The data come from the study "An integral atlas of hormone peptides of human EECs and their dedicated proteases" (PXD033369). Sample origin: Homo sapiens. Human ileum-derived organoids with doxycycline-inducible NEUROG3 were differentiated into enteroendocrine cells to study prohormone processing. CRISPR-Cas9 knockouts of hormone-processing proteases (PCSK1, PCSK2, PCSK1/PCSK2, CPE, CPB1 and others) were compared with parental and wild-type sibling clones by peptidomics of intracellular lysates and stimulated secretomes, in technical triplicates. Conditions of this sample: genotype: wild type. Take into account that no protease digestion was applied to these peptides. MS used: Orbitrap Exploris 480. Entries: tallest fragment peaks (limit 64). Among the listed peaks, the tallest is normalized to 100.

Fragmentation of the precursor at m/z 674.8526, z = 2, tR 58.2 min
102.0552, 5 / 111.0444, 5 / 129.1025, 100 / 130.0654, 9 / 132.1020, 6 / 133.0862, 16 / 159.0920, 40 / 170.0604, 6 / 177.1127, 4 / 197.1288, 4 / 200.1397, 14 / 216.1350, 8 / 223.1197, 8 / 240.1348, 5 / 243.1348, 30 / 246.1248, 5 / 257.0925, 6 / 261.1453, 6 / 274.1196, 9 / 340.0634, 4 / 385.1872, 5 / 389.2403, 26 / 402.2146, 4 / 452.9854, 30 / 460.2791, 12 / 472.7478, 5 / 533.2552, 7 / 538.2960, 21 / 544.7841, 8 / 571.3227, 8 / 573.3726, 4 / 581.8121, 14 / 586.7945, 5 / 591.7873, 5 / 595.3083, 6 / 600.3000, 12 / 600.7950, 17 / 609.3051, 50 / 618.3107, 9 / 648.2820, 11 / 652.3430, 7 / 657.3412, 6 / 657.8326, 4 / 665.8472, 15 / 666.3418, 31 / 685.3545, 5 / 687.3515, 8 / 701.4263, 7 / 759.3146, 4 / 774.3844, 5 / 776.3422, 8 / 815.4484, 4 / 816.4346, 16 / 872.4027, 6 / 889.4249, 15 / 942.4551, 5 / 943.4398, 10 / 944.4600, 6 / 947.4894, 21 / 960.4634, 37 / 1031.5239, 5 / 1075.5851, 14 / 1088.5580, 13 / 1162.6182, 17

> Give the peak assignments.
mz,ion
132.1020,y1
261.1453,y2
389.2403,y3
460.2791,y4
701.4263,y6
947.4894,y8
1075.5851,y9
538.2960,y9^2
1162.6182,y10
581.8121,y10^2
274.1196,b2
402.2146,b3
533.2552,b4
648.2820,b5
776.3422,b6
889.4249,b7
960.4634,b8
1088.5580,b9
544.7841,b9^2
609.3051,b10^2
243.1348,y2-H2O
385.1872,b3-NH3
759.3146,b6-NH3
872.4027,b7-NH3
942.4551,b8-H2O
943.4398,b8-NH3
600.3000,b10-H2O^2
600.7950,b10-NH3^2
246.1248,a2
665.8472,prec-H2O^2
666.3418,prec-NH3^2
200.1397,internal AK
216.1350,internal SK
102.0552,imm. E
159.0920,imm. W

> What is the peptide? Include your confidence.
WSKMDQLAKEL
Conf.: high

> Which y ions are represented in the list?
y1, y2, y3, y4, y6, y8, y9 and y10.

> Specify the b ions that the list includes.
b2, b3, b4, b5, b6, b7, b8, b9 and b10.